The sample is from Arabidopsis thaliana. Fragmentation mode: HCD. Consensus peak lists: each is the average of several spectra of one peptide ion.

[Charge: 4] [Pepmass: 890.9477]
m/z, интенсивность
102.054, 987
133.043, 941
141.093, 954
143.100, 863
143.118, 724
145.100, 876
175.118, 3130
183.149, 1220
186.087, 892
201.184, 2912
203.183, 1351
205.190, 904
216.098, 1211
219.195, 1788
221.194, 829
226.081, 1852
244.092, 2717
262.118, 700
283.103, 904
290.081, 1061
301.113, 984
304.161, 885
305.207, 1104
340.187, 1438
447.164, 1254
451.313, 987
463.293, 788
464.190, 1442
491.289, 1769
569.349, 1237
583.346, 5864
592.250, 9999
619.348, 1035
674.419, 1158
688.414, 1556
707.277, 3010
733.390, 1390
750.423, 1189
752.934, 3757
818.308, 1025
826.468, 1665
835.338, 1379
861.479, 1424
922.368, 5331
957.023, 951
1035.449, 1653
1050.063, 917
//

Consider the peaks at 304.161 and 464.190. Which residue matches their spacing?
For a gap of 160.029, the match is cysteine (C) with carbamidomethylation, with residue mass 160.031.

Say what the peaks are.
175.118  y1
304.161  y2
464.190  y3
592.250  y5
707.277  y6
835.338  y7
922.368  y8
1035.449  y9
491.289  b1
619.348  b2
733.390  b3
583.346  b4^2
688.414  b6^2
752.934  b7^2
826.468  b8^2
957.023  b10^2
1050.063  b12^2
447.164  y3-NH3
818.308  y7-NH3
463.293  a1
186.087  AN internal
216.098  SQ internal
226.081  NE-H2O internal
244.092  NE internal
262.118  FN internal
283.103  NEG-H2O internal
290.081  C(+57.02)E internal
301.113  NEG internal
340.187  PIE internal
102.054  imm(E)
133.043  imm(C(cam))
305.207  tag ion

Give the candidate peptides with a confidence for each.
- (+304.21)-WQNK(+304.21)PIEFFNEGLANELSQDGAC(+57.02)ER (99%)

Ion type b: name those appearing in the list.
b1, b2, b3, b4, b6, b7, b8, b10 and b12.